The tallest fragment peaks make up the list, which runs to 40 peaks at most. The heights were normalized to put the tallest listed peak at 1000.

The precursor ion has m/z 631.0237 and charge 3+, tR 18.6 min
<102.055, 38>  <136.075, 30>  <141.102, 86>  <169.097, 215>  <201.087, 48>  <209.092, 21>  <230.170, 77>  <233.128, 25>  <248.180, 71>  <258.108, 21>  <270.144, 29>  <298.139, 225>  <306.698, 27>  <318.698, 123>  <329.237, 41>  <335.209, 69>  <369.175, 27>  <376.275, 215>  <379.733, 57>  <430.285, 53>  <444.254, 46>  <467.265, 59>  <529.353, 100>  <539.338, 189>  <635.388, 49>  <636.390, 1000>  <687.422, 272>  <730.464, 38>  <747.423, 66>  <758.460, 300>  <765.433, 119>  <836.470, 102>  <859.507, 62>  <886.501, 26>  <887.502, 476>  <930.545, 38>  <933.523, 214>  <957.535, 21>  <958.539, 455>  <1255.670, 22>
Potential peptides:
1. (tmt)-VTVTGAEAPAEPYK(tmt) [99%]
Modifications: a TMT 6/10/11-plex tag on the N-terminus and a TMT 6/10/11-plex tag on K14; Elemental formula: C80[13C]8H141N17[15N]2O26; Calculated monoisotopic mass: 1890.0504 Da; Explained intensity: 91%; Backbone bonds with an ion: 12 of 13; Protein: glutamate--tRNA ligase (CTHT_0024950, G0S5P0); Position in protein: 443-456; Measured neutral mass: 1890.049 Da; Order not shown by the fragments: T4-G5
Fragment matches: E immonium (102.06), Y immonium (136.08), AP-CO internal (141.10), AP internal (169.10), AE internal (201.09), cleaved tag (230.17), GAE internal (258.11), EAP internal (298.14), y3++ (318.70), b1+ (329.24), AEAP internal (369.18), y1+ (376.28), b2+ (430.29), y6++ (467.27), b3+ (529.35), y2+ (539.34), y3+ (636.39), b5+ (687.42), a6+ (730.46), y4-H2O+ (747.42), b6+ (758.46), y4+ (765.43), y5+ (836.47), a7+ (859.51), b7+ (887.50), a8+ (930.55), y6+ (933.52), b8+ (958.54), b11+ (1255.67)

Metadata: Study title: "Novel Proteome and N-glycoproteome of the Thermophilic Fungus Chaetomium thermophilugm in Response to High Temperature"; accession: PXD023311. The sample was taken from Thermochaetoides thermophila. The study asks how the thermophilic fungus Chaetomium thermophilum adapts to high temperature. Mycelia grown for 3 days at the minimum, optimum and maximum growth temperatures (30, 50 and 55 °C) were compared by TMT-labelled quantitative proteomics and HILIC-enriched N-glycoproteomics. Conditions of this sample: strain: CGMCC 3.17990; material: mycelium; medium: CCM medium; time: 3 days growth; temperature: 30, 50 and 55 °C mixed in one TMT set; fraction: 14. Cleaved with trypsin. Fragment spectra were generated by HCD and measured on Q Exactive Plus.